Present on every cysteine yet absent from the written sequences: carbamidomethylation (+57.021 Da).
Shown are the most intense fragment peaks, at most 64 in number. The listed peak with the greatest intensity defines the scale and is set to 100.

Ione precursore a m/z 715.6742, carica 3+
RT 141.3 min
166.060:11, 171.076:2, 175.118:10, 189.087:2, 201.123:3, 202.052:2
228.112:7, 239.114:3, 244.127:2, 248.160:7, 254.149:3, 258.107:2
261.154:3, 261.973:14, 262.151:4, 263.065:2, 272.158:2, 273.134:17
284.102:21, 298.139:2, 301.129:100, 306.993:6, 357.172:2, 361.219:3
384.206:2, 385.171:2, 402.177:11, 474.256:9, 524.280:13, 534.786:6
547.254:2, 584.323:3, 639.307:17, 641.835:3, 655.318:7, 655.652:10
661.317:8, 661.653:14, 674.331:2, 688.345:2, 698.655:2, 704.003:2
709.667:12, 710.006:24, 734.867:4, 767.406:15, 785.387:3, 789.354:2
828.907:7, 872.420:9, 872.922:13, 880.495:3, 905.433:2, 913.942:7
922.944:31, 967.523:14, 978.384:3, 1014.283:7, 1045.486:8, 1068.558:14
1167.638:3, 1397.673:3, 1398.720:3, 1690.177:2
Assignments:
175.118: y1 +R
262.151: y2 +S
361.219: y3 +V
524.280: y4 +Y
639.307: y5 +D
767.406: y6 +K
384.206: y6(2+)
880.495: y7 +L
967.523: y8 +S
1068.558: y9 +T
534.786: y9(2+)
1167.638: y10 +V
584.323: y10(2+)
641.835: y11(2+) +D
1397.673: y12 +D
734.867: y13(2+) +A
785.387: y14(2+) +T
828.907: y15(2+) +S
872.420: y16(2+) +S
922.944: y17(2+) +T
661.317: y18(3+) +H
301.129: b2 +YH
402.177: b3 +T
978.384: b9
913.942: y17-H2O(2+)
273.134: a2
709.667: precursor-H2O(3+)
710.006: precursor-NH3(3+)
171.076: int(TS-H2O)
189.087: int(TS)
201.123: int(VT)
239.114: int(HT)
244.127: int(KD)
661.653: y18(3+) isotope
872.922: y16(2+) isotope
Proposed peptide: YHTSSTADDVTSLKDYVSR
Reliability: confident
Alternative assignments: n/a
Formula: C91H141N25O35 | Error: -0.7 ppm | Explained intensity: 72% | Backbone bonds with an ion: 18 of 18 | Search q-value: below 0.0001 | Protein: Hsp90 (TRIADDRAFT_57068, B3S0J1) | Measured neutral mass: 2144.001 Da

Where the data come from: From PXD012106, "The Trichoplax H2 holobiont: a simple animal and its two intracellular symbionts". The sample was sourced from Trichoplax sp. H2. Conditions of this sample: material: whole animals. The digestion used trypsin. Fragment spectra were generated by HCD and measured on Q Exactive.